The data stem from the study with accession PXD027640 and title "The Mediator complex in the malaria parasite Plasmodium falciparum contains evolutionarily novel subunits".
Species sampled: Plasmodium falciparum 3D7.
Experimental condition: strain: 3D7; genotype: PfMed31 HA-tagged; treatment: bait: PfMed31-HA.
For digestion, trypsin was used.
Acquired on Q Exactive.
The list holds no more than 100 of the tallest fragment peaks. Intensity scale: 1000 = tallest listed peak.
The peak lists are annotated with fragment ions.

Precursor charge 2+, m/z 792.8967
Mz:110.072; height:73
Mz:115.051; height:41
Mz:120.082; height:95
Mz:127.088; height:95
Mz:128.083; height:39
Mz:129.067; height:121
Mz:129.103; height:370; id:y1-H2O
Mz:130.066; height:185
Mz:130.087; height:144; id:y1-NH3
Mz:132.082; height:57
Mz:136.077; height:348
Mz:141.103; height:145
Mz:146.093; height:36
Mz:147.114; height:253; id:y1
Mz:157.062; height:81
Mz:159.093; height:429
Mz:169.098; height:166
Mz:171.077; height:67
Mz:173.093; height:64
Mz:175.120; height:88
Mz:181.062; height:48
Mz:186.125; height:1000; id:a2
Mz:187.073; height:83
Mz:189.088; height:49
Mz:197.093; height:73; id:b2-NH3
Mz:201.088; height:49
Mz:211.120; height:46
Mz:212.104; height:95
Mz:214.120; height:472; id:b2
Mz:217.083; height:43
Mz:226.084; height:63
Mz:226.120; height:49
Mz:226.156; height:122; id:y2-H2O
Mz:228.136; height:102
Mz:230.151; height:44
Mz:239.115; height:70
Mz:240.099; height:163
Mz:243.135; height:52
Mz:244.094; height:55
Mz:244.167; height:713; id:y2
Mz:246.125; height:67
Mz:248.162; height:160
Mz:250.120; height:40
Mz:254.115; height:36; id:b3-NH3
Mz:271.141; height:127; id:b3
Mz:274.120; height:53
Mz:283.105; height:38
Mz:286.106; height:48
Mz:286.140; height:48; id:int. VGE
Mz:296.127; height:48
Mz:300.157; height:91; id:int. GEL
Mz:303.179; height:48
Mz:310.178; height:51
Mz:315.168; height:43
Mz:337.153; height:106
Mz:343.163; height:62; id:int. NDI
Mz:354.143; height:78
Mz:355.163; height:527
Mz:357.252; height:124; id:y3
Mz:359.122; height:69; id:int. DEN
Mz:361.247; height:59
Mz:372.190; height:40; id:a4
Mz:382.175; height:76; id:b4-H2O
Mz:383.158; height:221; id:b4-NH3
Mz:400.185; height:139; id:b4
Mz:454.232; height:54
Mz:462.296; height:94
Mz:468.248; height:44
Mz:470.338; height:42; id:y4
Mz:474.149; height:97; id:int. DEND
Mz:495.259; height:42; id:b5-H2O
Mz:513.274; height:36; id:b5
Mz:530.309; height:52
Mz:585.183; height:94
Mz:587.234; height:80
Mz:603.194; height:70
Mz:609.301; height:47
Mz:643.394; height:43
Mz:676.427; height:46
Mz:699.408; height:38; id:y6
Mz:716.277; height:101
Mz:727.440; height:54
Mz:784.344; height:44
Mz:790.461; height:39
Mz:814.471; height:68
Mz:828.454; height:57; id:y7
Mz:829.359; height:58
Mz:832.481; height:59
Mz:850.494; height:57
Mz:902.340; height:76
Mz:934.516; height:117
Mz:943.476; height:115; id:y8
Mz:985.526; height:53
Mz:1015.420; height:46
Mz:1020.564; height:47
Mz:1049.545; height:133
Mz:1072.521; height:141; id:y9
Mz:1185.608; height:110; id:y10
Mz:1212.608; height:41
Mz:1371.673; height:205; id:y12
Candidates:
* NVGELEDENDIIPK: 0.90
Modified residues: none
Formula: C67H109N17O27
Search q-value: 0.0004
Precursor neutral mass: 1583.779 Da